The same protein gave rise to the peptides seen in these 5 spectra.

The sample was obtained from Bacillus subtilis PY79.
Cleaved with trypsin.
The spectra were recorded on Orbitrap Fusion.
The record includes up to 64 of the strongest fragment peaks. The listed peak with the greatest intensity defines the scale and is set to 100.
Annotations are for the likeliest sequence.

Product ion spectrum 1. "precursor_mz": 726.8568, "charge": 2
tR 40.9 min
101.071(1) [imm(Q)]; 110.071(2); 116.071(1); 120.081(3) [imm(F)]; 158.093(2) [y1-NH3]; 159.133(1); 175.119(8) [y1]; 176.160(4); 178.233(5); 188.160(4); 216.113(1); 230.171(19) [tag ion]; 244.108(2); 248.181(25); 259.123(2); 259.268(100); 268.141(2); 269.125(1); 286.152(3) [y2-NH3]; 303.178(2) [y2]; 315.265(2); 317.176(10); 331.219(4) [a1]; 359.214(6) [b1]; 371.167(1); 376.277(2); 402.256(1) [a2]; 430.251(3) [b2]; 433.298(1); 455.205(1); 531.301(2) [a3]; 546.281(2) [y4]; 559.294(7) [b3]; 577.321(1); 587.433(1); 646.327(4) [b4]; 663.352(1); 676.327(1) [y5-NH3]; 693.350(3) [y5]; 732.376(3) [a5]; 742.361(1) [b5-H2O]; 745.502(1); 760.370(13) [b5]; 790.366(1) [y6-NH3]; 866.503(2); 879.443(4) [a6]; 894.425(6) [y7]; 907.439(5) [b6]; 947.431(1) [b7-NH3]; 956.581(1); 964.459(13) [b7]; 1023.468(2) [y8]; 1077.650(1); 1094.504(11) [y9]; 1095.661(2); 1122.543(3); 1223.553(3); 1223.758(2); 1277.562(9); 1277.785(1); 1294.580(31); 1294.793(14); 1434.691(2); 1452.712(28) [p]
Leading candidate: (tmt)-EAESNFGWQR
Certainty: confident

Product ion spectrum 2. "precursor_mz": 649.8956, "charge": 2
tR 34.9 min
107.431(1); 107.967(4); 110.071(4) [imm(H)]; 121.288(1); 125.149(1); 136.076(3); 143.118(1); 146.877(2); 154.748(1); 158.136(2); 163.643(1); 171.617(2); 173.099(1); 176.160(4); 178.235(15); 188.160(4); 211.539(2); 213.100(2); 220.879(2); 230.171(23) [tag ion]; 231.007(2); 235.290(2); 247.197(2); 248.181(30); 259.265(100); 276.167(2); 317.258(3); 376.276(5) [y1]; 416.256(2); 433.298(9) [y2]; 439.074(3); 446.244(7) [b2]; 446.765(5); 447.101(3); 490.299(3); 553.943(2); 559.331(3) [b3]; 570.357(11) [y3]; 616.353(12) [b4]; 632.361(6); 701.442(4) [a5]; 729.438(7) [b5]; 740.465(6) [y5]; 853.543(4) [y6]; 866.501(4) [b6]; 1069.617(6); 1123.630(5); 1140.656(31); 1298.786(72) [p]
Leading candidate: (tmt)-SELGLHGK(tmt)
Certainty: confident

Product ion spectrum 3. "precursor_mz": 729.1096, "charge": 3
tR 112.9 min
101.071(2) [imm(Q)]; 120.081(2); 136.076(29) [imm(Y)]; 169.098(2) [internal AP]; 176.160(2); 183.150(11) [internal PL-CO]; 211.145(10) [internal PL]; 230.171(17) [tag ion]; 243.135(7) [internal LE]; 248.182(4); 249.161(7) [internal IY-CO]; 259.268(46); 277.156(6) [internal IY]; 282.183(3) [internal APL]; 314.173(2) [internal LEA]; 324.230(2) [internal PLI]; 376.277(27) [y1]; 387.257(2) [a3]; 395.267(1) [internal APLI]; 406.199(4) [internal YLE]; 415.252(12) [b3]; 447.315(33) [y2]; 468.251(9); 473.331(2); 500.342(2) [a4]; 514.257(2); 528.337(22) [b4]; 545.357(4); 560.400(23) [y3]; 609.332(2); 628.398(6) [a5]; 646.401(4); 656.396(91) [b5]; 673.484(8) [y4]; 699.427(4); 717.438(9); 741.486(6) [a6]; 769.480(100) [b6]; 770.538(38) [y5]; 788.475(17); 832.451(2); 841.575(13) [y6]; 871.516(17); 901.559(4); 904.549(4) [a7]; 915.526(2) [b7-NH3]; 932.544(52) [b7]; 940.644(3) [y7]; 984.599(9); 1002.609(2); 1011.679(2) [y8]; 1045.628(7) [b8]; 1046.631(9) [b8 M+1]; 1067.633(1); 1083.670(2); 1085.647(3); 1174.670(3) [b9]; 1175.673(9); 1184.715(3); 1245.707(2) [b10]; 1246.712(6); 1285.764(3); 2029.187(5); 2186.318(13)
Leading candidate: (tmt)-GGAIQIYLEAVAPLIAK(tmt)
Certainty: fairly confident

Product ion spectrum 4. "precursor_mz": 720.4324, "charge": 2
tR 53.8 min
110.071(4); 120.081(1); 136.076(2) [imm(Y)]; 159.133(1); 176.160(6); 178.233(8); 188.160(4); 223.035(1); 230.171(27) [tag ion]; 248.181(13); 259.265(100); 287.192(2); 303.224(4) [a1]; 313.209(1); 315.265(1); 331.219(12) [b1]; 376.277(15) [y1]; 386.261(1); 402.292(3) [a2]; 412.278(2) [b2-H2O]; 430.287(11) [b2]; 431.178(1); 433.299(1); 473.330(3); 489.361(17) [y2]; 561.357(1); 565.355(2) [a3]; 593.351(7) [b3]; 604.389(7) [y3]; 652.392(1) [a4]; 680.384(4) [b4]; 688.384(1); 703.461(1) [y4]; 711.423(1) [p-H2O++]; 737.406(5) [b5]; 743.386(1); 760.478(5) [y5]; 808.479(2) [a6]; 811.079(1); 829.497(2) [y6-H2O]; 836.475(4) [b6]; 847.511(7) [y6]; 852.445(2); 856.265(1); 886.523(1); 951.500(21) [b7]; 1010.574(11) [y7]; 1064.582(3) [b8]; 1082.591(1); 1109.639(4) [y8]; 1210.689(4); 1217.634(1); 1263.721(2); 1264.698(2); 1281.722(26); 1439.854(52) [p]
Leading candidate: (tmt)-TVYSGVDLK(tmt)
Certainty: confident

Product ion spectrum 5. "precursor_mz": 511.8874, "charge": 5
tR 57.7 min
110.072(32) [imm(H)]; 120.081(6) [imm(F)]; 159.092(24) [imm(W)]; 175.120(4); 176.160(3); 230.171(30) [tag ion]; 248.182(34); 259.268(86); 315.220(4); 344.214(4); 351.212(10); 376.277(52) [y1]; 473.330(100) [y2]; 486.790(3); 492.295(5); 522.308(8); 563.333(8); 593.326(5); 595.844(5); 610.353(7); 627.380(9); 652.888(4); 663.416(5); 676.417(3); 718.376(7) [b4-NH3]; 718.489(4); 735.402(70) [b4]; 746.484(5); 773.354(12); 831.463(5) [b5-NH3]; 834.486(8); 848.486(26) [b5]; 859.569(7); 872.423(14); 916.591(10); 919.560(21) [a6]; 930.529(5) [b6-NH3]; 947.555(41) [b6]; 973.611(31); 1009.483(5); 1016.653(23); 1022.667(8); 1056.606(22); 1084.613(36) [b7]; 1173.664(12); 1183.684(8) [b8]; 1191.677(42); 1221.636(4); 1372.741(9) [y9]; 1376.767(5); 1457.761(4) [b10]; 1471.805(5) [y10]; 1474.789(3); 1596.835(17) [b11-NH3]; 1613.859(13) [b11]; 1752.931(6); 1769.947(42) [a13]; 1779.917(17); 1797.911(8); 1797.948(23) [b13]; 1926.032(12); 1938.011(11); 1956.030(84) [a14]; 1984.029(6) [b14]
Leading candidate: (tmt)-SRFDLVHVC(cam)NRPSWVPK(tmt)
Certainty: confident

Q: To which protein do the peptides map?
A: Spore coat protein SA (cotSA, P46915).

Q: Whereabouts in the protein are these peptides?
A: GGAIQIYLEAVAPLIAK (18-34), SRFDLVHVCNRPSWVPK (78-94), TVYSGVDLK (157-165), SELGLHGK (184-191), EAESNFGWQR (355-364).

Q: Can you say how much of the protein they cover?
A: The covered part amounts to 61 of 377 residues (16%).